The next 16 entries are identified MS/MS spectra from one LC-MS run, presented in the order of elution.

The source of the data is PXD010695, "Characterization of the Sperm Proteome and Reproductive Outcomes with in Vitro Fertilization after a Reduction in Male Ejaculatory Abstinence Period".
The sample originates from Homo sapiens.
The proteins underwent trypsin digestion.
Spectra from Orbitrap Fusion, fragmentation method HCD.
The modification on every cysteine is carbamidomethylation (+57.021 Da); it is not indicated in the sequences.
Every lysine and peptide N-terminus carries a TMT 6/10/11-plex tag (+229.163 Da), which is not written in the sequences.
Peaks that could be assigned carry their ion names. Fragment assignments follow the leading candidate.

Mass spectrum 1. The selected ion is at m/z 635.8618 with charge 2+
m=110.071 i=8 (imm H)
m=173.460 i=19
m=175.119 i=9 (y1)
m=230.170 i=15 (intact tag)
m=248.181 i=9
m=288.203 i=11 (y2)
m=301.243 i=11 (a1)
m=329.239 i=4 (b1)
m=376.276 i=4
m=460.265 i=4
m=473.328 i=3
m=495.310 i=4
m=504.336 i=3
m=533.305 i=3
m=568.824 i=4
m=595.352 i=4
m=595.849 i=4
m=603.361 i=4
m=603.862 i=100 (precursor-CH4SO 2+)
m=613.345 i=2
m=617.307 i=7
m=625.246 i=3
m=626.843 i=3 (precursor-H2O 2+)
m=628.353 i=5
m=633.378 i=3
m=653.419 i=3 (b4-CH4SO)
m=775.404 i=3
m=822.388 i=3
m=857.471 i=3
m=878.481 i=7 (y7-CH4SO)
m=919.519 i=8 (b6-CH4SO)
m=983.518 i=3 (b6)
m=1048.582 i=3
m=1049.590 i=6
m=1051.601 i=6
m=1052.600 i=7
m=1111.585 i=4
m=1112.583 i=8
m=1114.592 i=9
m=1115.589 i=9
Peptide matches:
#1 VM(+15.99)LQHELR (strong, 90%)
Modifications: oxidation on M2
Mass error: +1.9 ppm
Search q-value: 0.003
From protein: Proteasome activator complex subunit 4 (PSME4, Q14997)

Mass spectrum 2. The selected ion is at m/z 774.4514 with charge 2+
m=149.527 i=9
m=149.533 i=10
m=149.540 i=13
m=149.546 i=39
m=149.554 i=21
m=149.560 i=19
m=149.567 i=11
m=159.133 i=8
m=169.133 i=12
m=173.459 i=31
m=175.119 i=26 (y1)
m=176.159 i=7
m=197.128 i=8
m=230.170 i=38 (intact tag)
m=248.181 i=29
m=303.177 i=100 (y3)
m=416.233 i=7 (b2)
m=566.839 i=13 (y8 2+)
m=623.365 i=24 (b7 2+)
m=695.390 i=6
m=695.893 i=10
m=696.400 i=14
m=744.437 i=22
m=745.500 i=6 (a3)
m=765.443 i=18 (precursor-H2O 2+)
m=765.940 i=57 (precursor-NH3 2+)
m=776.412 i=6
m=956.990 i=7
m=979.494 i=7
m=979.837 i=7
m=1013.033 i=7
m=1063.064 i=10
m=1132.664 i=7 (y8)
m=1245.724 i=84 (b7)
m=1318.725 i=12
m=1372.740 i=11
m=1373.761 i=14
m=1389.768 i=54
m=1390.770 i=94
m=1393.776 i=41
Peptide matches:
#1 GEKPLFDAGR (strong, 85%)
Modifications: only the fixed ones
Mass error: +0.6 ppm
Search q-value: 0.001
From protein: F-box/LRR-repeat protein 8 (FBXL8, Q96CD0)

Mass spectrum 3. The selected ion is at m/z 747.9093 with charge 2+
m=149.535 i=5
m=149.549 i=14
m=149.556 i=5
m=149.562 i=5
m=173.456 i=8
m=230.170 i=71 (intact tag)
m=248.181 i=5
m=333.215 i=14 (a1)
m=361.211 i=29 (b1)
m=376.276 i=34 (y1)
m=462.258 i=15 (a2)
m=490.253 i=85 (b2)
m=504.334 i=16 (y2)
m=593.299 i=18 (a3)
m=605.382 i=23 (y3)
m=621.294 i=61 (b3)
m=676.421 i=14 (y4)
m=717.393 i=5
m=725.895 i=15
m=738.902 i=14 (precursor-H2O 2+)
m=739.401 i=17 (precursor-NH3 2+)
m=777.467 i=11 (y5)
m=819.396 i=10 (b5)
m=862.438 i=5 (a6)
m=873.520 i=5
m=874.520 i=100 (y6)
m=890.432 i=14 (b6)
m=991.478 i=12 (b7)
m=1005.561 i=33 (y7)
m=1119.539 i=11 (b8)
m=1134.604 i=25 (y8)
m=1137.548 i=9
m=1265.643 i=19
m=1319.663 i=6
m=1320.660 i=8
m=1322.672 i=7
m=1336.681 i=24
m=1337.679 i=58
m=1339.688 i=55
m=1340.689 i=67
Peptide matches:
#1 MEMPTATQK (very strong, 99%)
Modifications: only the fixed ones
Mass error: +3.5 ppm
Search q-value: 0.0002
From protein: Ropporin-1-like protein (ROPN1L, Q96C74)

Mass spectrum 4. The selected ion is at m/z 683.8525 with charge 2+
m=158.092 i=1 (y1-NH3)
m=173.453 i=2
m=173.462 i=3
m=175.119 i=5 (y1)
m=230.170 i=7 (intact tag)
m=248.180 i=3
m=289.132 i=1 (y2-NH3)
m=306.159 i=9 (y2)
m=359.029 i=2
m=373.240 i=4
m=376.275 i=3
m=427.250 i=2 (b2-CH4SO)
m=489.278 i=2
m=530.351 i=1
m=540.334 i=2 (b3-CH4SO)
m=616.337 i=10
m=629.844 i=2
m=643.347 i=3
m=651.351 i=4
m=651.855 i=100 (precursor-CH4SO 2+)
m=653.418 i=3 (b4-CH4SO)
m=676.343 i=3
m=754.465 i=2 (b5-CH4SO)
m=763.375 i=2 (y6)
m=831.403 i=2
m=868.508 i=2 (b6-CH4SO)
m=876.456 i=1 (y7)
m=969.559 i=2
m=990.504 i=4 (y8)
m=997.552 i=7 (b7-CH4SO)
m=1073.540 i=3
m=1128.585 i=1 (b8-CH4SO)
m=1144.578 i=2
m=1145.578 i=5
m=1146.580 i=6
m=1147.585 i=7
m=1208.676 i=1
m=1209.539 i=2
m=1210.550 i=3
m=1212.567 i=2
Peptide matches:
#1 M(+15.99)NILTNEMR (strong, 90%)
Modifications: oxidation on M1
Mass error: -3.1 ppm
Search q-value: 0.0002
From protein: Dynein axonemal heavy chain 17 (DNAH17, Q9UFH2)

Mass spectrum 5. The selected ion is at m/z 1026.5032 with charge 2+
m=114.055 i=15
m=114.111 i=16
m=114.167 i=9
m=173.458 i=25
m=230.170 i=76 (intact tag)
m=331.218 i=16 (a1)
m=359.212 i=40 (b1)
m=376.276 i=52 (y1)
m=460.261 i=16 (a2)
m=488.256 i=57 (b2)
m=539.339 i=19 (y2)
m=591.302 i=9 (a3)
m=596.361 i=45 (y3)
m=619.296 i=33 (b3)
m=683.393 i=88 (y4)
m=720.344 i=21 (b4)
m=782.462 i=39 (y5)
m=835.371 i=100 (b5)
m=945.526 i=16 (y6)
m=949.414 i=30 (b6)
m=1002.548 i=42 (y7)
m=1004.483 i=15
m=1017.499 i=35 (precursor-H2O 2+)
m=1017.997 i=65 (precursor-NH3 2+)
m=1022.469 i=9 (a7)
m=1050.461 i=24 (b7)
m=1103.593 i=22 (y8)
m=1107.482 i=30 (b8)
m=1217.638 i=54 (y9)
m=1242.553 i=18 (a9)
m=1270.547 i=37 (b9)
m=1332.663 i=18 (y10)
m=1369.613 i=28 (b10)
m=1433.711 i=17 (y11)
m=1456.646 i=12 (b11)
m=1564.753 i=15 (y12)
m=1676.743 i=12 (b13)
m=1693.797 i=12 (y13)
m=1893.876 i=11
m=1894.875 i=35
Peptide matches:
#1 EEMTDNTGYVSGYK (very strong, 99%)
Modifications: only the fixed ones
Mass error: -0.2 ppm
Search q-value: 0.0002
From protein: Tubulin polymerization-promoting protein family member 2 (TPPP2, P59282)

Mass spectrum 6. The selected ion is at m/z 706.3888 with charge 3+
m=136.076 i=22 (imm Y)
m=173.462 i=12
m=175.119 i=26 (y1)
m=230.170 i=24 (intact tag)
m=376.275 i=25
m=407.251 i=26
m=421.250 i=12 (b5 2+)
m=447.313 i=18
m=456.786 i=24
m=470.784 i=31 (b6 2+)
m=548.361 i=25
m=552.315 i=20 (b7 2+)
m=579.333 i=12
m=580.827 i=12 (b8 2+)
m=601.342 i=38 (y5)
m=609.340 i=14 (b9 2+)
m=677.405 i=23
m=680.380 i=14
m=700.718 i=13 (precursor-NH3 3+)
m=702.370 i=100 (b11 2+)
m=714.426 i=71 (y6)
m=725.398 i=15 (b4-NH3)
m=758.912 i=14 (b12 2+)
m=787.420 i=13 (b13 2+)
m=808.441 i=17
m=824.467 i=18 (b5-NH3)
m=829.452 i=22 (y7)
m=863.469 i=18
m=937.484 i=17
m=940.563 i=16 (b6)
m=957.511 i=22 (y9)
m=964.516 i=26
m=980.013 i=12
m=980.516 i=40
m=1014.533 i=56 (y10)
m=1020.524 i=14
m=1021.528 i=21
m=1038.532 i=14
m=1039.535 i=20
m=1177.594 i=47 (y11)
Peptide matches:
#1 VRPCVVYGGADIGQQIR (very strong, 99%)
Modifications: only the fixed ones
Mass error: +1.5 ppm
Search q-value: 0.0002

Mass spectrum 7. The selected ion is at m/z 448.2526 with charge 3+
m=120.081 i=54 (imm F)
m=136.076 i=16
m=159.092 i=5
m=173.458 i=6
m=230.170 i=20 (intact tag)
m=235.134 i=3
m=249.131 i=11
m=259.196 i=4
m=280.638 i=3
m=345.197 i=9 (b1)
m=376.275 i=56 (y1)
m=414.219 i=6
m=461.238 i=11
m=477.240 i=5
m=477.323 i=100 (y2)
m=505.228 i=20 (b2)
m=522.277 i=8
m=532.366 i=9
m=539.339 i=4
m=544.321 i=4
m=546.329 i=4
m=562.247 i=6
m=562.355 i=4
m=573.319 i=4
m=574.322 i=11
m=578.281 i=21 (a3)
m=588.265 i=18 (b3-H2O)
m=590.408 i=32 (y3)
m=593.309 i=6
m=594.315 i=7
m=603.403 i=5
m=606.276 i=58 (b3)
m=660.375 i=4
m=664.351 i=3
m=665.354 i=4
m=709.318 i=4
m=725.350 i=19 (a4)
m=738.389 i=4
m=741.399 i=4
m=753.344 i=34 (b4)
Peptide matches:
#1 DCTFITK (very strong, 99%)
Modifications: only the fixed ones
Mass error: -0.6 ppm
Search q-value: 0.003
From protein: Dipeptidyl peptidase 4 (DPP4, P27487)

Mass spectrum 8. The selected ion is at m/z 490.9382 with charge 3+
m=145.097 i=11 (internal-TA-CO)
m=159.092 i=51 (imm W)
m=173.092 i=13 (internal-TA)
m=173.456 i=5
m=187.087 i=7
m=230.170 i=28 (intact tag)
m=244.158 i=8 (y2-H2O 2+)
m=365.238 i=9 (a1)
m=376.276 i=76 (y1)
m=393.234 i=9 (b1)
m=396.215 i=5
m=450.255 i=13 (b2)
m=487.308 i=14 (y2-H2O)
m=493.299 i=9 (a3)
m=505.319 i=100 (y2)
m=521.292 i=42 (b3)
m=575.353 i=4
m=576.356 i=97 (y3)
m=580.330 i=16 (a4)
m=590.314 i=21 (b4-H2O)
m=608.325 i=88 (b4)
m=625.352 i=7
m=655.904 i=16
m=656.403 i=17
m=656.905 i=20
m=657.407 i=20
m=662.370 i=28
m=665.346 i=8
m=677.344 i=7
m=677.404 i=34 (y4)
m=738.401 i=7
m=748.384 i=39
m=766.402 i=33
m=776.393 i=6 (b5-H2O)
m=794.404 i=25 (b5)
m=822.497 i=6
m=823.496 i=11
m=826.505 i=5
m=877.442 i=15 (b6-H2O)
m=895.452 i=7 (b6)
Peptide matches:
#1 YGASWTAEK (very strong, 99%)
Modifications: only the fixed ones
Mass error: +0.5 ppm
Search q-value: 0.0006
From protein: Neprilysin (MME, P08473)

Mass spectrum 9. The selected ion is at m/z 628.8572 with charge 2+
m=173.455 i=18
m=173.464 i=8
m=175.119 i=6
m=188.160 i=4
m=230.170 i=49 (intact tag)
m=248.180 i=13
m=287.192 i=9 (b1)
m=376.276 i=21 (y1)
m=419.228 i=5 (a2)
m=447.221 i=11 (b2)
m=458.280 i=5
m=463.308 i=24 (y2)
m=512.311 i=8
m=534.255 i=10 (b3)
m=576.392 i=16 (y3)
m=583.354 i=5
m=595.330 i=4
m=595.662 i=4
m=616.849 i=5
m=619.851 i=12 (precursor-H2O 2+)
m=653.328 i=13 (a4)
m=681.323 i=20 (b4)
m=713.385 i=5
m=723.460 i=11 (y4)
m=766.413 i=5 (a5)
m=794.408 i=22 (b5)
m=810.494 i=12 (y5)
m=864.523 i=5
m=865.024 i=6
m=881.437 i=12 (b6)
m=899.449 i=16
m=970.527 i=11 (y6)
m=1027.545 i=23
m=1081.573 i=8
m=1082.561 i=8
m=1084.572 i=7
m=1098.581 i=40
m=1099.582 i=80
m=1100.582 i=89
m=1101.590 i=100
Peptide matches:
#1 GCSFLSK (very strong, 99%)
Modifications: only the fixed ones
Mass error: -0.2 ppm
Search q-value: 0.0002

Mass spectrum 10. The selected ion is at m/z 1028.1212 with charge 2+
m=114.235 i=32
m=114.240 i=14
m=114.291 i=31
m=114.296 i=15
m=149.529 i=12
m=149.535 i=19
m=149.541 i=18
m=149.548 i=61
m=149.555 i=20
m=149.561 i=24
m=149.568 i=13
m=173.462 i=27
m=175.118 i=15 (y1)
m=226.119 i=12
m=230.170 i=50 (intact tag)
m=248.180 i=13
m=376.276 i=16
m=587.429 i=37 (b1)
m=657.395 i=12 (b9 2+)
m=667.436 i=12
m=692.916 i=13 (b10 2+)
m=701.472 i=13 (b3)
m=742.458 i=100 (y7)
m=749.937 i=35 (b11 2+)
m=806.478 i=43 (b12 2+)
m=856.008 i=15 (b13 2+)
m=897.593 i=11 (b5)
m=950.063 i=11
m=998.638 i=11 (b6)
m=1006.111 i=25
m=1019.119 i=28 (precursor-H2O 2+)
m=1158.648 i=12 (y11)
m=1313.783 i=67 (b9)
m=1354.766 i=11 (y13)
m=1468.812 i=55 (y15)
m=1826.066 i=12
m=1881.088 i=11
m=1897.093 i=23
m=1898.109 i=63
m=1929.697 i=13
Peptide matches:
#1 KGGPVTVTDANLVLGR (very strong, 99%)
Modifications: only the fixed ones
Mass error: +1.2 ppm
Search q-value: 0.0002
From protein: 5-oxoprolinase (OPLAH, O14841)

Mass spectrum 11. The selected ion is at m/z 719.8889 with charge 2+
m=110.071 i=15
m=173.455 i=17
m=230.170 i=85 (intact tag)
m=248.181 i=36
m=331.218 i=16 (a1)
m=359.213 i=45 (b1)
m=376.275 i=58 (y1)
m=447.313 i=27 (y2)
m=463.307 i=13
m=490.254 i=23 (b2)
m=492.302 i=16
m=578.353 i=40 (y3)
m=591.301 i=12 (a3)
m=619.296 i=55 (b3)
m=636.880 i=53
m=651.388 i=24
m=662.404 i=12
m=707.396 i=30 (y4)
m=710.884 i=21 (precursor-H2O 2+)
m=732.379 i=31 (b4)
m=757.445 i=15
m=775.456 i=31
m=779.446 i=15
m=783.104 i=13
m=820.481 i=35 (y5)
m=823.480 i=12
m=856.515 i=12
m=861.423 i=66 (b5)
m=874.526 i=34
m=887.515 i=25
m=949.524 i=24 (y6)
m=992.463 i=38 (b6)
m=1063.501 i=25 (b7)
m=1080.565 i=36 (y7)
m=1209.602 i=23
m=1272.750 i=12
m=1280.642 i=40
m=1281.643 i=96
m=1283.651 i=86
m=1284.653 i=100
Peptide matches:
#1 EMELEMAK (very strong, 99%)
Modifications: only the fixed ones
Mass error: +1.3 ppm
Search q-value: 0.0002
From protein: Dynein axonemal intermediate chain 3 (DNAI3, Q8IWG1)

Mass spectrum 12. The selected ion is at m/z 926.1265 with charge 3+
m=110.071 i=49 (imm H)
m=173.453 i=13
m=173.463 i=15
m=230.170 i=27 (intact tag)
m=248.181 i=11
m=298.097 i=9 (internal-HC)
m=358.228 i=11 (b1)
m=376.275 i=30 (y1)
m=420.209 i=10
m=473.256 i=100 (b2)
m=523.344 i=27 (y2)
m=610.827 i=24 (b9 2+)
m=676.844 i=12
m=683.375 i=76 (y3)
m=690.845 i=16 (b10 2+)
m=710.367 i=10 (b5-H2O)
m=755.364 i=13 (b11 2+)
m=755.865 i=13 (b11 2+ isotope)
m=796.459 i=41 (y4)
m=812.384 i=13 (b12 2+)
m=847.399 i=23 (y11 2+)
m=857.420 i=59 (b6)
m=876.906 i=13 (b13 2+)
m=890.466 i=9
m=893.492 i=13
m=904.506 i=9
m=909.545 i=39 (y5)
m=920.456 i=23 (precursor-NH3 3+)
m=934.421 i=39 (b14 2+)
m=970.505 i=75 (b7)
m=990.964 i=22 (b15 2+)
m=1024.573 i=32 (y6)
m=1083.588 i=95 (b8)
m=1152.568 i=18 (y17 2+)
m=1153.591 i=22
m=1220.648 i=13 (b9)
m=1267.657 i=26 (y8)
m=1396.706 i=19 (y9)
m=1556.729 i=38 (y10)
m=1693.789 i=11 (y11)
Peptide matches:
#1 QDPGTELLHCENEDLICFK (very strong, 99%)
Modifications: only the fixed ones
Mass error: -1.3 ppm
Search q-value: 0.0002
From protein: Adenosine 5'-monophosphoramidase HINT3 (HINT3, Q9NQE9)

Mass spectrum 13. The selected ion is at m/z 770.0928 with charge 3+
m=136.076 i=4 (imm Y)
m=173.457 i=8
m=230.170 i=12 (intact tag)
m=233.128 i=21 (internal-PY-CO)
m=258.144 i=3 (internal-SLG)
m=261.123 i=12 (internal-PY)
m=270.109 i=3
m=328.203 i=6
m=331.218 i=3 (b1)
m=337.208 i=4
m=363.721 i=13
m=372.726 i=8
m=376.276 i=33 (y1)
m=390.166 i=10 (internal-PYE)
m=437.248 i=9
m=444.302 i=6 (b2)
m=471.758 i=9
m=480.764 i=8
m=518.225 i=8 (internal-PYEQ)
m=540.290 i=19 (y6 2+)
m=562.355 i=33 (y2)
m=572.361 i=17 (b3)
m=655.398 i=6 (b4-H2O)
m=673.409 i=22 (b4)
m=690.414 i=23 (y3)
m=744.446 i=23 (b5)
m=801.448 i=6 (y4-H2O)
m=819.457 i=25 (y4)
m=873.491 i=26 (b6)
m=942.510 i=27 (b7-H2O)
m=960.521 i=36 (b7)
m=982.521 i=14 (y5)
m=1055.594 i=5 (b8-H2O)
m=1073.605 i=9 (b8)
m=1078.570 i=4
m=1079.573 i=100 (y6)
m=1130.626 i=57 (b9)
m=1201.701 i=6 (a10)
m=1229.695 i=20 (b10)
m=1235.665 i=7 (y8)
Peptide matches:
#1 TIQTAESLGVPYEQWK (very strong, 99%)
Modifications: only the fixed ones
Mass error: +2.1 ppm
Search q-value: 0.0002
From protein: 6-phosphofructo-2-kinase/fructose-2,6-bisphosphatase 2 (PFKFB2, O60825)

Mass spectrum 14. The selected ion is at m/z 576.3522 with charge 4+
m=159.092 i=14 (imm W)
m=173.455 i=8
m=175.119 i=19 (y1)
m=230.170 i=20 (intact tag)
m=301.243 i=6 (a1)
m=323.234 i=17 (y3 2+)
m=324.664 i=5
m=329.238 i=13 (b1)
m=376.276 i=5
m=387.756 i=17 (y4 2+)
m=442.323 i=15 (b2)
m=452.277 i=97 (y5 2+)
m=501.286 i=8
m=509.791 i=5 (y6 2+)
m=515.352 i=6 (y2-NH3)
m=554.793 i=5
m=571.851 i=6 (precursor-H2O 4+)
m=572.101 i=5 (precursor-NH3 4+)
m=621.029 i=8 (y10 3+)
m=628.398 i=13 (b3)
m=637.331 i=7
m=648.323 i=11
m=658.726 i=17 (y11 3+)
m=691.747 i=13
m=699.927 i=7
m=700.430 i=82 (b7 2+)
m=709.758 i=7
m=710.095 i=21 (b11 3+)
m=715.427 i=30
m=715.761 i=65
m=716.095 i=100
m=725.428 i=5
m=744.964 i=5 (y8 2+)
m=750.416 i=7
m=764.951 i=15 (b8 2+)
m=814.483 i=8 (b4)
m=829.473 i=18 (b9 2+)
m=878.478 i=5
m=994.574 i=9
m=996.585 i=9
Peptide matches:
#1 VIWWLKDEEIKR (very strong, 99%)
Modifications: only the fixed ones
Mass error: -0.9 ppm
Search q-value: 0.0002
From protein: Isoform 7 of Septin-4 (SEPTIN4, O43236-7)

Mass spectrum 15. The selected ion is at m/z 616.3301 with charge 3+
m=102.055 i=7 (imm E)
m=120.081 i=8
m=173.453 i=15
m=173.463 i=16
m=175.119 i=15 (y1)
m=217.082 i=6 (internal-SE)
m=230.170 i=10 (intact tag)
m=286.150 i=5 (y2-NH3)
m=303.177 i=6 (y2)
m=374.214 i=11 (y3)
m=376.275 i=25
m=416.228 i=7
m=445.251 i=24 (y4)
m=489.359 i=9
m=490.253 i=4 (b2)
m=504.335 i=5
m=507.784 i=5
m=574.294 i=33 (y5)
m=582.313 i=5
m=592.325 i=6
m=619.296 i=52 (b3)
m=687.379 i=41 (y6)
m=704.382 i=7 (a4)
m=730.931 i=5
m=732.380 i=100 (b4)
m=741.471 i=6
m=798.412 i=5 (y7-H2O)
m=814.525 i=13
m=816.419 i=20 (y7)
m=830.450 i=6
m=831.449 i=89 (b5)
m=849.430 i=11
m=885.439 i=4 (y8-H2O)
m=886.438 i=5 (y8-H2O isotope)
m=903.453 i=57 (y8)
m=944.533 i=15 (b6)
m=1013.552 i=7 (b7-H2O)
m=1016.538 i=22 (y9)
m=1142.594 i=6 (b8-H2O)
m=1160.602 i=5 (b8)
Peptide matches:
#1 EMELVLSELEAAQR (very strong, 99%)
Modifications: only the fixed ones
Mass error: -1.3 ppm
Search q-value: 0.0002
From protein: Protein phosphatase 1 regulatory subunit 36 (PPP1R36, Q96LQ0)

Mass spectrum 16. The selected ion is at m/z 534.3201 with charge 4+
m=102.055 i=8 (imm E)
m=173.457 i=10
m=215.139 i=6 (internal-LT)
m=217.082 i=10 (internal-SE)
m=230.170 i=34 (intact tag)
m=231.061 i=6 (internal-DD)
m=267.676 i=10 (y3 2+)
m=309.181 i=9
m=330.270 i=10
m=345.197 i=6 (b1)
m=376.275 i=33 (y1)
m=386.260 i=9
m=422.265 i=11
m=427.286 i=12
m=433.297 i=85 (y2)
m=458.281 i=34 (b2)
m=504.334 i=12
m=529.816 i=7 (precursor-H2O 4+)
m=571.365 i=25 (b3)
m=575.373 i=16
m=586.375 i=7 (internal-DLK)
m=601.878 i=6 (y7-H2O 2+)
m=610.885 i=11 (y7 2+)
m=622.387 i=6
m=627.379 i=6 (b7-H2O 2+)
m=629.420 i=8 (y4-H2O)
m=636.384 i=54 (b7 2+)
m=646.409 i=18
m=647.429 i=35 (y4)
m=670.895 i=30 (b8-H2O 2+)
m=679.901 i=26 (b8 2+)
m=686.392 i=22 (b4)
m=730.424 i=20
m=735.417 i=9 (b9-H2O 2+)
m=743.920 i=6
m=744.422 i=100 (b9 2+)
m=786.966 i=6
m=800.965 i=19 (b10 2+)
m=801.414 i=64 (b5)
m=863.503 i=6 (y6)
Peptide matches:
#1 DLLDDLKSELTGK (very strong, 99%)
Modifications: only the fixed ones
Mass error: +0.5 ppm
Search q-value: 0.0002
From protein: Annexin A5 (ANXA5, P08758)